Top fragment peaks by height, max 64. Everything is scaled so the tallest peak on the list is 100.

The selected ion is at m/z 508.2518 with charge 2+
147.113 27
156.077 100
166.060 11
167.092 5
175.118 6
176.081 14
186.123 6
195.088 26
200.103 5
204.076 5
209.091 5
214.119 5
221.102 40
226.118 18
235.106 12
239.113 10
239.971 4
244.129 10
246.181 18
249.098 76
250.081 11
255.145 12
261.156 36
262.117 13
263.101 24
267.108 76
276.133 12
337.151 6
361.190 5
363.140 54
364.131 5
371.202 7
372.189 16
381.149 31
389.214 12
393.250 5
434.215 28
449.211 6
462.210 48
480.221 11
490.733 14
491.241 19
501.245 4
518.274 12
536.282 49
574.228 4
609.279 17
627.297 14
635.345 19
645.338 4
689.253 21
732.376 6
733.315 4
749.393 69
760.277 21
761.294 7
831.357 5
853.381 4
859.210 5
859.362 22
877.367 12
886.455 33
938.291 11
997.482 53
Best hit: EHNVFQNK (99%)
Chemical formula: C44H66N14O14
Mass error: +0.7 ppm
Intensity explained: 53%
Backbone bonds with an ion: 7 of 7
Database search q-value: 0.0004
Source protein: Kinectin (KTN1, Q86UP2)
Precursor neutral mass: 1014.489 Da
Order not fixed by the main ion series: none
Explained peaks: 147.113 = y1 | 186.123 = int(NV-CO) | 214.119 = int(NV) | 239.113 = a2 | 244.129 = y2-NH3 | 249.098 = b2-H2O | 261.156 = y2 | 267.108 = b2 | 276.133 = int(FQ) | 363.140 = b3-H2O | 371.202 = y3-H2O | 372.189 = y3-NH3 | 381.149 = b3 | 389.214 = y3 | 462.210 = b4-H2O | 480.221 = b4 | 518.274 = y4-H2O | 536.282 = y4 | 609.279 = b5-H2O | 627.297 = b5 | 635.345 = y5 | 732.376 = y6-NH3 | 749.393 = y6 | 886.455 = y7

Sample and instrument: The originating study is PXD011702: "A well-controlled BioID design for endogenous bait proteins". organism=Homo sapiens. Experimental condition: strain: HCT116; material: cells; treatment: doxorubicin and biotin; dose: doxorubicin 1 µM; biotin 50 µM; time: 24 h; medium: McCoy's 5A with dialyzed FBS; extract: streptavidin enrichment of biotinylated proteins. Digestion was done with trypsin. For these measurements the instrument was Q Exactive. Peaks come from MaxQuant's processed lists, in which most multiply charged fragments are given as 1+.